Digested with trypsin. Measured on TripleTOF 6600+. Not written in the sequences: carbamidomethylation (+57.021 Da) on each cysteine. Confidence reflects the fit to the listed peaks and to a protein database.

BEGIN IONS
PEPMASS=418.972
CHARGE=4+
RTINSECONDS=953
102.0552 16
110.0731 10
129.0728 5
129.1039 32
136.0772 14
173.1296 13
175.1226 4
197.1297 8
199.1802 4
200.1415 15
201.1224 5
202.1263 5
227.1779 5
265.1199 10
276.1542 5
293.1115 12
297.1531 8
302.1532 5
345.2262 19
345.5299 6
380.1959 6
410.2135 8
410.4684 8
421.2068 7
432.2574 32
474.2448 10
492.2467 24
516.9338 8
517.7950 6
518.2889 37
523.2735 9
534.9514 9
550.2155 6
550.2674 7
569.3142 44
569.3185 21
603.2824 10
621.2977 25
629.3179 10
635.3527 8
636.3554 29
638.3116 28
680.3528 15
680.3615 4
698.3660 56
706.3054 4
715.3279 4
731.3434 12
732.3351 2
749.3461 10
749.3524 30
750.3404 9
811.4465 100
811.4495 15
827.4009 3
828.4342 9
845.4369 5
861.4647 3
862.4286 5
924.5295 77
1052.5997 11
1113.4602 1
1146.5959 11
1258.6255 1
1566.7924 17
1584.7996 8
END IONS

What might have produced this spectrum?
1) AKYEEQILEHSGIR | firm

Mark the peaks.
102.06 [immonium E]; 110.07 [immonium H]; 136.08 [immonium Y]; 199.18 [IL-CO internal]; 200.14 [b2]; 227.18 [IL internal]; 276.15 [y5-H2O^2]; 345.23 [y3]; 380.20 [LEH internal]; 421.21 [KYE internal]; 432.26 [y4]; 492.25 [b4]; 517.80 [y9-H2O^2]; 518.29 [y9-NH3^2]; 550.22 [YEEQ internal]; 569.31 [y5]; 603.28 [b5-H2O]; 621.30 [b5]; 680.35 [y6-H2O]; 698.37 [y6]; 731.34 [b6-H2O]; 749.35 [b6]; 811.45 [y7]; 862.43 [b7]; 924.53 [y8]; 1052.60 [y9]; 1584.80 [y13-NH3]

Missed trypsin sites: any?
Count: 1. Location: after K2.